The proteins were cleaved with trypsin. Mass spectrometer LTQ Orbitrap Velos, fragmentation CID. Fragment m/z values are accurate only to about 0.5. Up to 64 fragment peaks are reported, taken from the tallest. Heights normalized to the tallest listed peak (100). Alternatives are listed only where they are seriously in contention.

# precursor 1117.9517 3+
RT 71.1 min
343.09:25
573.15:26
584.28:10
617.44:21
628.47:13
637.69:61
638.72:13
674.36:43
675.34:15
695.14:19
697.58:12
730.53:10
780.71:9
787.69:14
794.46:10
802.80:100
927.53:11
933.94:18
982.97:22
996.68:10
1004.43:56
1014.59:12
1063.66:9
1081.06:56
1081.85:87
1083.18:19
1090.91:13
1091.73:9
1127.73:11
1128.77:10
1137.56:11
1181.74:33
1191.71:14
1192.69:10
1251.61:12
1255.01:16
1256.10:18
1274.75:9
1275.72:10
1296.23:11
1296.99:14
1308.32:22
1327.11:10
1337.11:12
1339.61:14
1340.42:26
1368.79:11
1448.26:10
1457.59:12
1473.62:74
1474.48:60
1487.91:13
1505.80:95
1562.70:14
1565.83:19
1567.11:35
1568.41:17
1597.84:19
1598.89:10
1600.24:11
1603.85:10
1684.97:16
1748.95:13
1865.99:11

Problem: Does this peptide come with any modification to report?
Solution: Yep: a TMT 6/10/11-plex tag on the N-terminus, oxidation on M6, a TMT 6/10/11-plex tag on K19 and a TMT 6/10/11-plex tag on K25.

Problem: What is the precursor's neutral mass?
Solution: Mass (neutral) 3350.833 Da, computed as (m/z − 1.00728) × 3.

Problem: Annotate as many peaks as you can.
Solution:
617.44 → y4
674.36 → y5 +G
573.15 → y7(2+) +K[TMT6plex]L
637.69 → y8(2+) +E
695.14 → y9(2+) +D
1603.85 → y11 +TN
802.80 → y11(2+)
1865.99 → y13 +FD
933.94 → y13(2+)
1081.06 → y16(2+) +PVV
1137.56 → y17(2+) +L
1255.01 → y19(2+) +FS
1505.80 → y24(2+)
343.09 → b1 +[TMT6plex]-L
584.28 → b4 +PSG
697.58 → b5 +L
1191.71 → b9
1748.95 → b14
1339.61 → b20(2+)
1127.73 → y7-17
787.69 → y6 or y18(3+)
982.97 → y14(2+) or b16(2+)
675.34 → y5 M+1
1128.77 → y7-17 M+1
1192.69 → b9 M+1

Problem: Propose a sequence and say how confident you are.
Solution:
* [TMT6plex]-LPSGLM[Oxidation]FSLPVVFDTNDEK[TMT6plex]LGPGSK[TMT6plex]: 99%

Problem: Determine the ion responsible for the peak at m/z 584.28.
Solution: The signal at m/z 584.28 corresponds to b4, namely the first 4 residues (LPSG), charge 1+.

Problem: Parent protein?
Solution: sulfate adenylyltransferase (PECAL_4P10340, A0A8J2WZG7), residues 99 to 123; number of other genes with the same peptide: 1.

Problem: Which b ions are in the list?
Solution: b1, b4, b5, b9, b14 and b20.